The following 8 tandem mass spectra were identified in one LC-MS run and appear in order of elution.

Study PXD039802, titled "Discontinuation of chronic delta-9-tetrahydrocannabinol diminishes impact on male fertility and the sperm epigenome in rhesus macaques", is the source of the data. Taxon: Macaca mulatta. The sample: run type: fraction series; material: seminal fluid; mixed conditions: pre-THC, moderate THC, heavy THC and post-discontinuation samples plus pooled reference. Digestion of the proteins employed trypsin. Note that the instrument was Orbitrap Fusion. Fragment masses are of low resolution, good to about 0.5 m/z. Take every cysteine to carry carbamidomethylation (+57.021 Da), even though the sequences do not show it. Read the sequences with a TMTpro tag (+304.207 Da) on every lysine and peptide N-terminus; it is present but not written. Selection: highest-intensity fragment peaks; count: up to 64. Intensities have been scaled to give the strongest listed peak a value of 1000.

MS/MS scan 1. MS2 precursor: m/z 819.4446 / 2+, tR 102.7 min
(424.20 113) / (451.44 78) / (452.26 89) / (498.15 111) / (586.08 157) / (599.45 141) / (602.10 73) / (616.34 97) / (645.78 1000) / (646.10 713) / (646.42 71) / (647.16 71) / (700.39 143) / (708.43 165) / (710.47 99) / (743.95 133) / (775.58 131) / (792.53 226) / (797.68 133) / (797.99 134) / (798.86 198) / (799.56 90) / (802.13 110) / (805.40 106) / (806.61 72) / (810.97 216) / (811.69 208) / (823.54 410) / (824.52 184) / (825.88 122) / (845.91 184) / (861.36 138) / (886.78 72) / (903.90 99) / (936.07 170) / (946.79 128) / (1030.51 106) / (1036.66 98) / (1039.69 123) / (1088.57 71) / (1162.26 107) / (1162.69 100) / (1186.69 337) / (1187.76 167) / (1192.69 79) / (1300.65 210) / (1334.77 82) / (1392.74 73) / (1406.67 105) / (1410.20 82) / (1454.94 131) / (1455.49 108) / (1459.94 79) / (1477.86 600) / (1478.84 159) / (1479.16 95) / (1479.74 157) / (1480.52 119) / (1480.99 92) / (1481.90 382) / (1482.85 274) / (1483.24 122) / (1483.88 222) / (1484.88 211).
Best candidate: FFTDLTTGIYR
Match confidence: almost certain, 99%
Runners-up: none
Monoisotopic mass: 1636.8785 Da | Precursor error: -2.4 ppm
Peak labels: [(451.44, "y(3)"), (710.47, "y(6)"), (823.54, "y(7)"), (1039.69, "y(9)"), (1186.69, "y(10)"), (452.26, "b(1)"), (599.45, "b(2)"), (700.39, "b(3)"), (1300.65, "b(9)"), (824.52, "y(7) isotope")]

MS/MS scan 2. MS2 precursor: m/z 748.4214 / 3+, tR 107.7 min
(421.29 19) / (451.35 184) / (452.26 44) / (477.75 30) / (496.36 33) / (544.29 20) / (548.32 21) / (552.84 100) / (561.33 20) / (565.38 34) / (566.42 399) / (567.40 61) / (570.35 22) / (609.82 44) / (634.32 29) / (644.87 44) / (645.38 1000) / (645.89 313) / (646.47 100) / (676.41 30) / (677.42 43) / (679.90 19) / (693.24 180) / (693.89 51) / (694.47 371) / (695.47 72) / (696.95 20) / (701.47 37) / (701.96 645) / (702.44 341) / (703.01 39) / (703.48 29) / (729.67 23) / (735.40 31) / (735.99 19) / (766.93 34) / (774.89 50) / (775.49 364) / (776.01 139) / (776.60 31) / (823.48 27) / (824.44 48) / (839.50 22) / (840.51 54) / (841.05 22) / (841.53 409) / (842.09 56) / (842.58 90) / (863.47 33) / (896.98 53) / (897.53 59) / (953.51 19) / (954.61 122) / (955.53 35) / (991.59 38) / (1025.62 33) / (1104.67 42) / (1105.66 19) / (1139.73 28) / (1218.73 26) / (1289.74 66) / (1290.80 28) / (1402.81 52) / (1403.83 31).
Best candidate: SELTQQLNALFQDK
Match confidence: almost certain, 99%
Runners-up: none
Monoisotopic mass: 2242.2454 Da | Precursor error: -1.4 ppm
Peak labels: [(451.35, "y(1)"), (566.42, "y(2)"), (694.47, "y(3)"), (841.53, "y(4)"), (954.61, "y(5)"), (1025.62, "y(6)"), (1139.73, "y(7)"), (570.35, "y(7)^2"), (634.32, "b(3)"), (735.40, "b(4)"), (863.47, "b(5)"), (991.59, "b(6)"), (1104.67, "b(7)"), (552.84, "b(7)^2"), (1218.73, "b(8)"), (1289.74, "b(9)"), (645.38, "b(9)^2"), (1402.81, "b(10)"), (701.96, "b(10)^2"), (775.49, "b(11)^2"), (839.50, "b(12)^2"), (896.98, "b(13)^2"), (676.41, "y(3)-18"), (677.42, "y(3)-17"), (823.48, "y(4)-18"), (693.24, "b(10)-18^2"), (452.26, "y(1) isotope"), (567.40, "y(2) isotope"), (695.47, "y(3) isotope"), (955.53, "y(5) isotope"), (1105.66, "b(7) isotope"), (1290.80, "b(9) isotope"), (1403.83, "b(10) isotope")]

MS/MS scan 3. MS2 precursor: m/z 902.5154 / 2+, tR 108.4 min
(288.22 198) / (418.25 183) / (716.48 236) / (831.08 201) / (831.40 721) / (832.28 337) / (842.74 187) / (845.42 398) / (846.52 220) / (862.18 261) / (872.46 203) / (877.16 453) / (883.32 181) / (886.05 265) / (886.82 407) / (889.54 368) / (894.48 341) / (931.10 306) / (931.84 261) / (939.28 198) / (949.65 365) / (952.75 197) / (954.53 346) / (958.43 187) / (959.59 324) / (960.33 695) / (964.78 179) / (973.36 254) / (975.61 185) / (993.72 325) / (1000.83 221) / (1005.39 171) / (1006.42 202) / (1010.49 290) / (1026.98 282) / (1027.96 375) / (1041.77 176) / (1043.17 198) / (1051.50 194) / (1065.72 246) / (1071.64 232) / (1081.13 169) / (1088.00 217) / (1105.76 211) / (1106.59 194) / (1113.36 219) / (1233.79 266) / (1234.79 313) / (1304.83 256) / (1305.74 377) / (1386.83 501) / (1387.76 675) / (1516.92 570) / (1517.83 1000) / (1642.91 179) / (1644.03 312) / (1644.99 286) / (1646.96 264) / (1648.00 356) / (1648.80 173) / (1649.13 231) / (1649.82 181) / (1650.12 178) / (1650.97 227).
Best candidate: LGLQELFQAPDLR
Match confidence: almost certain, 99%
Runners-up: none
Monoisotopic mass: 1803.0215 Da | Precursor error: -2.9 ppm
Peak labels: [(288.22, "y(2)"), (959.59, "y(8)"), (1386.83, "y(12)"), (418.25, "b(1)"), (716.48, "b(4)"), (845.42, "b(5)"), (958.43, "b(6)"), (1105.76, "b(7)"), (1233.79, "b(8)"), (1304.83, "b(9)"), (1516.92, "b(11)"), (1071.64, "y(9)-17"), (894.48, "prec-17^2")]

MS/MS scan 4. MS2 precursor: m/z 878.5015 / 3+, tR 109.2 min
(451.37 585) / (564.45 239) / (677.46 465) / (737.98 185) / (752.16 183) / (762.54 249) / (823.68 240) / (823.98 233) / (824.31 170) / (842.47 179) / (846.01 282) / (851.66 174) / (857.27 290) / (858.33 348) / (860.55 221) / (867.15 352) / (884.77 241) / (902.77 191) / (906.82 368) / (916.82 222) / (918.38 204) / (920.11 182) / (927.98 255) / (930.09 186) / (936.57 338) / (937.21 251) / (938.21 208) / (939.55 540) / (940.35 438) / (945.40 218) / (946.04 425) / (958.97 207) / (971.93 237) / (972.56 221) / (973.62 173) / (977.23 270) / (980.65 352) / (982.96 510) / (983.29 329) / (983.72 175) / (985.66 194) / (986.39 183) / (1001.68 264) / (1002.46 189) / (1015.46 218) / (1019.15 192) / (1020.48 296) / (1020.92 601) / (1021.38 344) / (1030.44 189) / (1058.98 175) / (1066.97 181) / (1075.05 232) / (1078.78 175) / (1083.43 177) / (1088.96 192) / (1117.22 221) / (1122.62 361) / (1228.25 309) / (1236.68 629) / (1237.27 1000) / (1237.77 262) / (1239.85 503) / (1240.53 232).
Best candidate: IGTADRELIQTSALNFLTPLR
Match confidence: highly likely, 90%
Runners-up: none
Monoisotopic mass: 2632.4873 Da | Precursor error: -1.8 ppm
Peak labels: [(860.55, "y(7)"), (858.33, "y(15)^2"), (936.57, "y(16)^2"), (762.54, "b(5)"), (918.38, "b(6)"), (752.16, "b(11)^2"), (842.47, "y(7)-18")]

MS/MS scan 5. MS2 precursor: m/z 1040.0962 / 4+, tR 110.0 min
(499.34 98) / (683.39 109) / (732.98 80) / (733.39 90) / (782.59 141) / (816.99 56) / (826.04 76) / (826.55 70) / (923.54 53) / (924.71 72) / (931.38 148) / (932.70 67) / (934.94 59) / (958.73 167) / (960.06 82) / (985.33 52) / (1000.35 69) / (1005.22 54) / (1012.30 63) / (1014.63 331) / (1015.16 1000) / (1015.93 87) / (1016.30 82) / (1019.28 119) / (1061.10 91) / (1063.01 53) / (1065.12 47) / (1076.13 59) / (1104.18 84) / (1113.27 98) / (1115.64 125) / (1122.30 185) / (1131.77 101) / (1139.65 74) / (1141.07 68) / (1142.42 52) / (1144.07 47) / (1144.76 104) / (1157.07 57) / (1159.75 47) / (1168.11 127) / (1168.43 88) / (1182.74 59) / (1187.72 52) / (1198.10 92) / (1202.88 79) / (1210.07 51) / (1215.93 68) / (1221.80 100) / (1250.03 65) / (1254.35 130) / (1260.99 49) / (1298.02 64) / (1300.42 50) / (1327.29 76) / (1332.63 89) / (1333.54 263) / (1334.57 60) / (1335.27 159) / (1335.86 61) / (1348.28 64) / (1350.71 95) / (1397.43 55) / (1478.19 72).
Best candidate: IAEDKTVVVSPDIVTIDLNTFEFAKPVQR
Match confidence: highly likely, 90%
Runners-up: none
Monoisotopic mass: 4156.3605 Da | Precursor error: -1.2 ppm
Peak labels: [(499.34, "y(4)"), (1254.35, "y(19)^2"), (733.39, "b(4)"), (683.39, "b(7)^2"), (732.98, "b(8)^2"), (782.59, "b(9)^2"), (826.04, "b(10)^2"), (1202.88, "b(17)^2"), (1131.77, "y(7)-18")]

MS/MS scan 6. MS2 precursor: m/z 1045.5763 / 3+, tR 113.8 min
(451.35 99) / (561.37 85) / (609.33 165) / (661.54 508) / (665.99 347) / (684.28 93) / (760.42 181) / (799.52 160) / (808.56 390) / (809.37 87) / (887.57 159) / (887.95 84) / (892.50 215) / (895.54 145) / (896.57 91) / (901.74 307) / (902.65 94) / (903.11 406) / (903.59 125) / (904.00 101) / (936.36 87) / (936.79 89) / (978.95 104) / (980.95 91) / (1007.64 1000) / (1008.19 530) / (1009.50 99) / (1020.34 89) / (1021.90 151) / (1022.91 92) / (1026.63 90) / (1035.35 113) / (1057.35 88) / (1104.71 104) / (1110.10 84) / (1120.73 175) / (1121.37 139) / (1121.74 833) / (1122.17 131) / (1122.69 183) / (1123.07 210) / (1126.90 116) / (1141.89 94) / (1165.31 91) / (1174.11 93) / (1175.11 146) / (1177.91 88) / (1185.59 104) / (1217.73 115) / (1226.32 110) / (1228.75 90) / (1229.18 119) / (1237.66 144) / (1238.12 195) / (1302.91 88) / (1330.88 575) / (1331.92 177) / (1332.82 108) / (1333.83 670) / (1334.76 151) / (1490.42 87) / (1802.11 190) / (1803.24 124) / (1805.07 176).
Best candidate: RLEVTWQIPSTWPDPESFPLK
Match confidence: almost certain, 99%
Runners-up: none
Monoisotopic mass: 3133.7098 Da | Precursor error: -0.9 ppm
Peak labels: [(451.35, "y(1)"), (661.54, "y(3)"), (808.56, "y(4)"), (895.54, "y(5)"), (1121.74, "y(7)"), (561.37, "y(7)^2"), (1333.83, "y(9)"), (760.42, "y(10)^2"), (1805.07, "y(13)"), (903.11, "y(13)^2"), (903.59, "b(5)"), (1217.73, "b(7)"), (1330.88, "b(8)"), (665.99, "b(8)^2"), (1802.11, "b(12)"), (901.74, "b(12)^2"), (1007.64, "b(14)^2"), (1120.73, "b(16)^2"), (1238.12, "b(18)^2"), (1104.71, "y(7)-17"), (799.52, "b(11)-18^2"), (1228.75, "b(18)-18^2"), (1302.91, "a(8)"), (809.37, "y(4) isotope"), (896.57, "y(5) isotope"), (1331.92, "b(8) isotope"), (1334.76, "y(9) isotope"), (1803.24, "b(12) isotope")]

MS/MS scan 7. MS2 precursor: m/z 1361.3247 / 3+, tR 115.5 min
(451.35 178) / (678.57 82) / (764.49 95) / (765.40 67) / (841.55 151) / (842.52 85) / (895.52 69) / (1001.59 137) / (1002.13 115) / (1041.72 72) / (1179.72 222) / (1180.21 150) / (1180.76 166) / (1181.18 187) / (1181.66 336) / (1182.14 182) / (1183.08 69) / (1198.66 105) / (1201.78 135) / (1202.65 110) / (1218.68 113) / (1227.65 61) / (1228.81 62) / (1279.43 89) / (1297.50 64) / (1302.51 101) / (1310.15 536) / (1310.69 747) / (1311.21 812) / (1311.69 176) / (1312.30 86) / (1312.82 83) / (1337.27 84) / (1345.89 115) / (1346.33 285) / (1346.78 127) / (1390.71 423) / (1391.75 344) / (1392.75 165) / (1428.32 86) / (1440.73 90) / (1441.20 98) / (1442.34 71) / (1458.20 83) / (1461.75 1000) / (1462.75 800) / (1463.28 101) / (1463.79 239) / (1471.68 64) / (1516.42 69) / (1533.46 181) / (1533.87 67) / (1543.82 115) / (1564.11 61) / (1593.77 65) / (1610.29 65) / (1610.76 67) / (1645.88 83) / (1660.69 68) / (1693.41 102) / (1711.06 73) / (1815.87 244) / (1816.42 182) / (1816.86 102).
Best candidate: SSWVMTCAYAPSGNFVACGGLDNMCSIYNLK
Match confidence: highly likely, 90%
Runners-up: none
Monoisotopic mass: 4080.9162 Da | Precursor error: +8.8 ppm
Peak labels: [(451.35, "y(1)"), (678.57, "y(3)"), (841.55, "y(4)"), (1041.72, "y(6)"), (1201.78, "y(7)"), (1311.21, "y(21)^2"), (1346.78, "y(22)^2"), (1428.32, "y(23)^2"), (764.49, "b(4)"), (895.52, "b(5)"), (1227.65, "b(8)"), (1390.71, "b(9)"), (1461.75, "b(10)"), (1645.88, "b(12)"), (1441.20, "b(24)^2"), (1816.42, "b(30)^2"), (1001.59, "y(15)-18^2"), (1181.66, "y(18)-18^2"), (1543.82, "y(25)^2 or y(10)-18"), (842.52, "y(4) isotope"), (1202.65, "y(7) isotope"), (1391.75, "b(9) isotope"), (1462.75, "b(10) isotope")]

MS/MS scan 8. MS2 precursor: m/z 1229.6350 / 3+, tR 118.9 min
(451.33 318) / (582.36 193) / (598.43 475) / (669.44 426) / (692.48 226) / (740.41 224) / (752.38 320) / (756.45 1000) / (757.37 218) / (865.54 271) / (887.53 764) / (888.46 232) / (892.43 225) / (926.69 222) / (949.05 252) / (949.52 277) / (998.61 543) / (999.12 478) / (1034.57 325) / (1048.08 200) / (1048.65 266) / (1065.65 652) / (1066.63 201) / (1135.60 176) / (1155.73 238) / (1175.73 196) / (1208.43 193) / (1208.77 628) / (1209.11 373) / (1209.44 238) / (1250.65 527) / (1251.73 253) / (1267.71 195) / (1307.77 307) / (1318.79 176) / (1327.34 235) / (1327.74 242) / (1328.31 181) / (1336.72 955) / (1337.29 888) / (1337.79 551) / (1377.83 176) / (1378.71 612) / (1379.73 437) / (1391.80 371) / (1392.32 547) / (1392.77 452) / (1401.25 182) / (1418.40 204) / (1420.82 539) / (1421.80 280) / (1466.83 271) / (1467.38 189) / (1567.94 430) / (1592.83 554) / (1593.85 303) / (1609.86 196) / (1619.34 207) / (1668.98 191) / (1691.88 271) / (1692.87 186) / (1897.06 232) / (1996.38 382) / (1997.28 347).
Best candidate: DGFQLSLGNALFTDLVVDVQDTFMSAM(ox)K
Match confidence: highly likely, 95%
Runners-up: none
Monoisotopic mass: 3685.8869 Da | Precursor error: -1.0 ppm
Peak labels: [(451.33, "y(1)"), (598.43, "y(2)"), (669.44, "y(3)"), (756.45, "y(4)"), (887.53, "y(5)"), (1034.57, "y(6)"), (1135.60, "y(7)"), (1250.65, "y(8)"), (1378.71, "y(9)"), (1592.83, "y(11)"), (1691.88, "y(12)"), (752.38, "b(4)"), (865.54, "b(5)"), (1065.65, "b(7)"), (1307.77, "b(10)"), (1420.82, "b(11)"), (1567.94, "b(12)"), (1668.98, "b(13)"), (892.43, "b(14)^2"), (1897.06, "b(15)"), (949.05, "b(15)^2"), (998.61, "b(16)^2"), (1048.08, "b(17)^2"), (1327.34, "b(22)^2"), (1267.71, "b(21)-18^2"), (1391.80, "b(23)-18^2"), (1609.86, "b(27)-18^2"), (757.37, "y(4) isotope"), (888.46, "y(5) isotope"), (1066.63, "b(7) isotope"), (1251.73, "y(8) isotope"), (1379.73, "y(9) isotope"), (1421.80, "b(11) isotope"), (1593.85, "y(11) isotope"), (1692.87, "y(12) isotope")]